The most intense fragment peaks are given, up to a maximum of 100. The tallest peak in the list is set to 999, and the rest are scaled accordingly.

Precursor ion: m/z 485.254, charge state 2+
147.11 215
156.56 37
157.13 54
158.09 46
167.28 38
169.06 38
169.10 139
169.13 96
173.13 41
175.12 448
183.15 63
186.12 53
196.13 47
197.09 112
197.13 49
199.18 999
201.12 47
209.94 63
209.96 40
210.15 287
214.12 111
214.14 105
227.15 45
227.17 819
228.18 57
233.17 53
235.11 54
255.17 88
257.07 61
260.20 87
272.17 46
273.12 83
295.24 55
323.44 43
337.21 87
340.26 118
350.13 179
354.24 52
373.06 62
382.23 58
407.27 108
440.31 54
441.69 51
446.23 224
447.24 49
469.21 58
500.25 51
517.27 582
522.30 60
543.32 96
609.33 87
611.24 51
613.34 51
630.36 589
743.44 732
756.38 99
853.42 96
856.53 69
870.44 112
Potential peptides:
- VNFSDFIK 0.90
Elemental formula: C46H68N10O13
Theoretical neutral mass: 968.4967 Da
Intensity explained: 14%
Source protein: EF-hand calcium-binding domain-containing protein 3 (EFCAB3, Q8N7B9)
Organism: Homo sapiens
Neutral mass: 968.493 Da
Marked peaks: 147.11 [y1] | 260.20 [y2] | 407.27 [y3] | 522.30 [y4] | 609.33 [y5] | 756.38 [y6] | 870.44 [y7] | 214.12 [b2] | 853.42 [y7-NH3] | 197.09 [b2-NH3] | 186.12 [a2]
Likely also present: LLLLAGVDR/2 at m/z 485.31, with 175.12 [y1] | 340.26 [b3] | 517.27 [y5] | 630.36 [y6] | 743.44 [y7] | 856.53 [y8]

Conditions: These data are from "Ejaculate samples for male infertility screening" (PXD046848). The material is from Homo sapiens. The sample: material: spermatozoa; clinical group: healthy normozoospermic fertile. Digestion protease: trypsin. Note that the instrument was Q Exactive HF.